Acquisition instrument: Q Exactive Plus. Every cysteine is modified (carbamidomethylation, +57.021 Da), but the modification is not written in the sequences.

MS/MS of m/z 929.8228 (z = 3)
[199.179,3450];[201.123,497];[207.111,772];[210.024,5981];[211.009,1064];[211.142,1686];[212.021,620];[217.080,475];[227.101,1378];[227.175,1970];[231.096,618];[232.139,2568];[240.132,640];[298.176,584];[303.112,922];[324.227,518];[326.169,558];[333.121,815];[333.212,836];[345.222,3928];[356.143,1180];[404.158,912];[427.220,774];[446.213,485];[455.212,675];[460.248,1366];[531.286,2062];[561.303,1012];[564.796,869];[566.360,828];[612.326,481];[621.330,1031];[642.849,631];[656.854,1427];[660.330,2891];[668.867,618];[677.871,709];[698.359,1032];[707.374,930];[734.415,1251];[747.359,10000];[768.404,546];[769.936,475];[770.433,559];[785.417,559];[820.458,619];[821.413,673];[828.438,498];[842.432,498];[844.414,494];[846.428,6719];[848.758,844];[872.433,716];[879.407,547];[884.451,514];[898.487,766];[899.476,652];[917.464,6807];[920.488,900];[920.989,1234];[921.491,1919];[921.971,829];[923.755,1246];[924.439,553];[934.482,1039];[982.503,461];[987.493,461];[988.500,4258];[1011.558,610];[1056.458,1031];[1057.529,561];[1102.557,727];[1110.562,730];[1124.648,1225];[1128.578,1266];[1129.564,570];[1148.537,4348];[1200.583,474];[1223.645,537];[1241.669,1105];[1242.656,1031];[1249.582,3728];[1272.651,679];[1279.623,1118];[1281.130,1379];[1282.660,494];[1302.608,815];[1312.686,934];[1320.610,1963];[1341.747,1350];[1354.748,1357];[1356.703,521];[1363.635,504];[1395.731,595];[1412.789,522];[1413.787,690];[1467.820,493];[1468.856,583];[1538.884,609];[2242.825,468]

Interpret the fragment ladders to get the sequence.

The precursor ion (m/z 929.8228, charge 3+) has a neutral mass of 2786.447 Da.

The y ions, taken from the C-terminus, build up from water plus a proton (19.018):
y2 232.139: +213.121 = maybe G + R, or N + V; order not shown
y3 345.222: +113.083 = L/I
y4 460.248: +115.026 = D
y5 531.286: +71.038 = A
y6 660.330: +129.044 = E
y7 747.359: +87.029 = S
y8 846.428: +99.069 = V
y9 917.464: +71.036 = A
y10 988.500: +71.036 = A
y11 1148.537: +160.037 = C(+57.02)
y12 1249.582: +101.045 = T
y13 1320.610: +71.028 = A
From the last y ion to the intact peptide (MH+): 1466.84 = residues left unassigned

The b series is read from the N-terminus and starts from a proton (1.007):
b2 227.175: +226.168 = perhaps L/I + L/I
b3 324.227: +97.052 = P
b? 1011.558: +687.331 = residues left unassigned
b? 1124.648: +113.090 = L/I
b? 1354.748: +230.100 = maybe E + T, or M + V; order not shown
b? 1467.820: +113.072 = L/I

Together the steps give {226.168}P{687.331}L{230.100}LATCAAVSEADL{213.121}, with each open stretch written as its mass. Leu and Ile weigh the same, so both are written L.

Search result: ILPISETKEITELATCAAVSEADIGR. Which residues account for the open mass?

Gap 226.168 -> IL (226.168)
Gap 687.331 -> ISETKE (687.344)
Gap 230.100 -> TE (230.090)
Gap 213.121 -> GR (213.123)
Calculated mass 2786.437 Da; observed 2786.447 Da.

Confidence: confident
Fragment matches:
- a2, 199.179
- int IS, 201.123
- int LP, 211.142
- int SE, 217.080
- b2, 227.175
- int ET, 231.096
- y2, 232.139
- int PIS, 298.176
- int CAA, 303.112
- b3, 324.227
- int ATC, 333.121
- y3, 345.222
- int ATCA, 404.158
- int PISE, 427.220
- y4, 460.248
- y5, 531.286
- y6, 660.330
- b12-H2O²⁺, 668.867
- b12²⁺, 677.871
- b13²⁺, 734.415
- y7, 747.359
- b14²⁺, 769.936
- b14²⁺+i, 770.433
- b15²⁺, 820.458
- y8, 846.428
- y9, 917.464
- y10, 988.500
- b9, 1011.558
- b10, 1124.648
- y11, 1148.537
- y12, 1249.582
- y24²⁺, 1281.130
- y13-H2O, 1302.608
- y13, 1320.610
- b12, 1354.748
- b13, 1467.820